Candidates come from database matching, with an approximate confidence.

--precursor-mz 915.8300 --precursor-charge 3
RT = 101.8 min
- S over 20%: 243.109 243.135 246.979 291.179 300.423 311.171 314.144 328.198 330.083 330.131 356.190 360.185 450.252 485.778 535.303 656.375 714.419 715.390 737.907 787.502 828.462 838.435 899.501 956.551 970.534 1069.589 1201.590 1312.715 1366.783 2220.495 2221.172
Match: VGAGAPVYLAAVLWYLTAEILELAGNA (low, 60%)
Observed mass: 2744.468 Da
Peak identities:
1069.589 b12
970.534 b11
828.462 b9
356.190 b5
243.109 y3-H2O
899.501 b10
314.144 y4-H2O
328.198 a5
715.390 b8

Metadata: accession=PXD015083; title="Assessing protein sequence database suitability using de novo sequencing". Sample conditions: organism: Leucoraja erinacea (little skate); material: ampullae of Lorenzini hydrogel; extract: tryptic digest, MCX solid phase extraction. For digestion, trypsin was used. Fragmentation used: HCD.